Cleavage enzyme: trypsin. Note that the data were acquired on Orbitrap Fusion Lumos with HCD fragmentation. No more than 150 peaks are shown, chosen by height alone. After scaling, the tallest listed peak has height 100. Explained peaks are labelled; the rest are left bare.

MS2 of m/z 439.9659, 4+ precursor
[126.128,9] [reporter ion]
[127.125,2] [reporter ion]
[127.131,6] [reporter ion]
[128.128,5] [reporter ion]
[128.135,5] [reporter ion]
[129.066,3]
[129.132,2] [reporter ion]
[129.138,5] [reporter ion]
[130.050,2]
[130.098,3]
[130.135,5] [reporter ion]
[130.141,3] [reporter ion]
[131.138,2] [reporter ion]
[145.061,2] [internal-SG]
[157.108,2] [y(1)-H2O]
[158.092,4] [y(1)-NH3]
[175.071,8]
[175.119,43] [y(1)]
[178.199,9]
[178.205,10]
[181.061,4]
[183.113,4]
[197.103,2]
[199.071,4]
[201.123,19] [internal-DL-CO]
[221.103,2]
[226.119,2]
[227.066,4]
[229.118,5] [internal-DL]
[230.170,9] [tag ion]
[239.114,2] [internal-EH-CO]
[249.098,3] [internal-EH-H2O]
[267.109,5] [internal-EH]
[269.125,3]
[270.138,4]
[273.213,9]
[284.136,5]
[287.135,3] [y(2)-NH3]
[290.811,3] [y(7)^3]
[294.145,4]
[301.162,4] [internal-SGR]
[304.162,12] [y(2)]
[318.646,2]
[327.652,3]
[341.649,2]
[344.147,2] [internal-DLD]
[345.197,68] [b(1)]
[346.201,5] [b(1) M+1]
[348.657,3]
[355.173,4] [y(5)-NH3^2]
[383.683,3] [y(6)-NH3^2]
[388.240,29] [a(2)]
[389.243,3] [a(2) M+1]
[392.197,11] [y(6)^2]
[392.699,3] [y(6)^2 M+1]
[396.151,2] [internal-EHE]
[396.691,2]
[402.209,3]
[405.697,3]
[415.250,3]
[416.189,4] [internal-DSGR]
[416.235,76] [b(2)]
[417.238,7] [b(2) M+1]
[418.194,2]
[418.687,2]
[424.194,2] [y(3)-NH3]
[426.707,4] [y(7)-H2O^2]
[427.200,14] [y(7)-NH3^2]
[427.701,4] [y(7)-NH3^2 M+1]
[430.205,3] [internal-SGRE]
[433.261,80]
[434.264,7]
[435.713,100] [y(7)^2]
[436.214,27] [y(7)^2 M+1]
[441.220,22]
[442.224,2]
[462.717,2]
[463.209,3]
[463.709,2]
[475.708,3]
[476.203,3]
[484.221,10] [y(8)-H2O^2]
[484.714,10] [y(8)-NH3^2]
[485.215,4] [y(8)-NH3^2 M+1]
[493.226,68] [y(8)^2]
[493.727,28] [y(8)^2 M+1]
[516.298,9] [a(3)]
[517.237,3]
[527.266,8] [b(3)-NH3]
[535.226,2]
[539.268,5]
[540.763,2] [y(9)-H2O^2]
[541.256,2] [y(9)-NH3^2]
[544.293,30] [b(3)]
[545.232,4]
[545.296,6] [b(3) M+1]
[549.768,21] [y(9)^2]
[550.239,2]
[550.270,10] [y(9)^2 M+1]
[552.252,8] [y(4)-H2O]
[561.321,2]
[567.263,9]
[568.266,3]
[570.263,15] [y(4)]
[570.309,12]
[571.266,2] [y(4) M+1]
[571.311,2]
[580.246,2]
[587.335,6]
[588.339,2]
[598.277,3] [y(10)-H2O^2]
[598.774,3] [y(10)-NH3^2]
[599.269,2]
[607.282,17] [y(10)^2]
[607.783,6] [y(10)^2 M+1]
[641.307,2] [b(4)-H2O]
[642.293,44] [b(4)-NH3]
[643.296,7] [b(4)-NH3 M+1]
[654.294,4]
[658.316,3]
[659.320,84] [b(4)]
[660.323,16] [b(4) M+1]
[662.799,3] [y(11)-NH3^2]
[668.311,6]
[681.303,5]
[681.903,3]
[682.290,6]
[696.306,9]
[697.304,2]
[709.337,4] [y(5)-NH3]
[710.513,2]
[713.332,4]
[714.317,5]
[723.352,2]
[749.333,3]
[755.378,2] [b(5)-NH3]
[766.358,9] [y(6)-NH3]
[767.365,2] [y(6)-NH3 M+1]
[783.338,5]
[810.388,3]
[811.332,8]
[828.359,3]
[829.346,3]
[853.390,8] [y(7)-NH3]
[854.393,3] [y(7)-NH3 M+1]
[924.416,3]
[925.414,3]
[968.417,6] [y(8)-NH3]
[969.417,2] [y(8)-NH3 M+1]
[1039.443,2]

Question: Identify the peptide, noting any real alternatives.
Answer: (tmt)-DAQDLDSGREHER (very strong, 99%)

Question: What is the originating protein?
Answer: RUN and FYVE domain-containing protein 1 (Rufy1, Q8BIJ7), residues 292 to 304.

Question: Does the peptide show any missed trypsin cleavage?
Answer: 1, located after R9.

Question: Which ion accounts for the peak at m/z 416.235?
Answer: The peak at m/z 416.235 is b(2): the first 2 residues (DA), charge 1+.

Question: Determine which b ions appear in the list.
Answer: b1, b2, b3 and b4.